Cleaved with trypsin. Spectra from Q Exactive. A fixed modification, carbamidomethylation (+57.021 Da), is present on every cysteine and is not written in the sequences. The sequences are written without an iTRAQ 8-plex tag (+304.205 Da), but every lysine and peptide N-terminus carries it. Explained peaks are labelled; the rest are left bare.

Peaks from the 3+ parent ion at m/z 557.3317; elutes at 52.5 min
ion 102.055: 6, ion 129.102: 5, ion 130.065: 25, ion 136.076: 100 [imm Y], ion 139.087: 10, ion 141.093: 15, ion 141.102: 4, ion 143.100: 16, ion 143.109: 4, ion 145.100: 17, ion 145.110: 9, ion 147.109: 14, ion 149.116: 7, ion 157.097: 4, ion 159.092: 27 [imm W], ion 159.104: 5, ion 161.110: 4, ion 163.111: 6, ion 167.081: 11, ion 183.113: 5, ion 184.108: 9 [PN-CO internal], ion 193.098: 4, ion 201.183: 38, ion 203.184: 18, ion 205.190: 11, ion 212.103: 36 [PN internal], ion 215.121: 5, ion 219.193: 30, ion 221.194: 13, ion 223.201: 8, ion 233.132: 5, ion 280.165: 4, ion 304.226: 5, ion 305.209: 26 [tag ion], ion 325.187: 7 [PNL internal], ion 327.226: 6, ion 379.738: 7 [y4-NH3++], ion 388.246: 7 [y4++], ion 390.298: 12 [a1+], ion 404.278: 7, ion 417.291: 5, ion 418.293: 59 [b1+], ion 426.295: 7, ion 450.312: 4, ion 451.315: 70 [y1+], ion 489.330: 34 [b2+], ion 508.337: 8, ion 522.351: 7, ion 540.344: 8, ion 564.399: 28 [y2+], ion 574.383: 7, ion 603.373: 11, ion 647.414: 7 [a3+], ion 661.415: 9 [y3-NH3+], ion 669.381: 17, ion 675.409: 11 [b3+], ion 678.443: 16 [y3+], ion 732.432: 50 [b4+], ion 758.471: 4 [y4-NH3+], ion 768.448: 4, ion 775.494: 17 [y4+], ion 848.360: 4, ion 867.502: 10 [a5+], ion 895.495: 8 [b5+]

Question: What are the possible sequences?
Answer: IAWGYPNLK
Est. probability: 99%

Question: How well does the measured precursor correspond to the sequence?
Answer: Since the calculated m/z is 557.3344, the error works out to -4.8 ppm.

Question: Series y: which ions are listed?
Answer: y1, y2, y3 and y4.

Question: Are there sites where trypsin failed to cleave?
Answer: No missed cleavages.

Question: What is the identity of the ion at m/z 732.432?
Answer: The m/z 732.432 peak is b4+, meaning the first 4 residues (IAWG), charge 1+.